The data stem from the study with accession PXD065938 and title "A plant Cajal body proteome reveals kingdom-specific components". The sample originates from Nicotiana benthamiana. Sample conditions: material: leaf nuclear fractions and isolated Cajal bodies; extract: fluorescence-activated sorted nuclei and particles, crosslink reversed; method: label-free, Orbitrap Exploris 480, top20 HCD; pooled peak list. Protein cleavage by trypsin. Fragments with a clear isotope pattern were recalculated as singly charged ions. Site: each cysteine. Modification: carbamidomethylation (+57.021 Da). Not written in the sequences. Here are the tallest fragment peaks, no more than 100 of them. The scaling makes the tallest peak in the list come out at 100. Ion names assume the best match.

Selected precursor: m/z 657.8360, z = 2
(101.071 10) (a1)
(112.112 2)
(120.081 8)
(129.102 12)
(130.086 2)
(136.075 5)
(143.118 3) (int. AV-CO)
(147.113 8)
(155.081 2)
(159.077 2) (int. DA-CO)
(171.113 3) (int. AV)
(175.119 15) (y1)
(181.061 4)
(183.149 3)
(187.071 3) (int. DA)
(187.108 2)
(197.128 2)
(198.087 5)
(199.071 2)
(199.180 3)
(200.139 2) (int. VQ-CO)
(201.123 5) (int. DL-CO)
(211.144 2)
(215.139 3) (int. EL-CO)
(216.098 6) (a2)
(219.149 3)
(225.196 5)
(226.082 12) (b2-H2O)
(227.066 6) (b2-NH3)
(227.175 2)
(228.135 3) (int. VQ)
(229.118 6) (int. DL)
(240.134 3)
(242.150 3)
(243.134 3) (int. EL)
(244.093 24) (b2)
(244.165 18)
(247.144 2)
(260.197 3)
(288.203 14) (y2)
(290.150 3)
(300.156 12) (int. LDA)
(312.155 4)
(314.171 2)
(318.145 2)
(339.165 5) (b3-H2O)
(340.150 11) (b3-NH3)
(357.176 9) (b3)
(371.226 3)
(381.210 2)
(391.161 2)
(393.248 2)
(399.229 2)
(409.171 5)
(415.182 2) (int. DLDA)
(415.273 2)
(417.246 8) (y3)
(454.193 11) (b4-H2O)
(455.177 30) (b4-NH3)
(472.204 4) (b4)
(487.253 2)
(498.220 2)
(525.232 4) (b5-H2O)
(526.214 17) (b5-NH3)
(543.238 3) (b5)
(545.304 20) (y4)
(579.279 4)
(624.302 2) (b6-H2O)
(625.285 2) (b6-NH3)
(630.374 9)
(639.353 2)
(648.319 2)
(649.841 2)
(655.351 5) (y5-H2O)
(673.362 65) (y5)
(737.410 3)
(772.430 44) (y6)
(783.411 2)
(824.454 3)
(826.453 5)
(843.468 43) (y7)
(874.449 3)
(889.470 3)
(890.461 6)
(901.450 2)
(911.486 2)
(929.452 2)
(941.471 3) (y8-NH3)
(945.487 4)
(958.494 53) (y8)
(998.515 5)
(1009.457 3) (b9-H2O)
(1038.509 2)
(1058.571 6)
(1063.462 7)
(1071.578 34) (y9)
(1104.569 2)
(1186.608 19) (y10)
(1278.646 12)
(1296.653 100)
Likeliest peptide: QDLDAVQQELR
Confidence: 0.99
Theoretical neutral mass: 1313.6575 Da | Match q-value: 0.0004 | Neutral mass: 1313.657 Da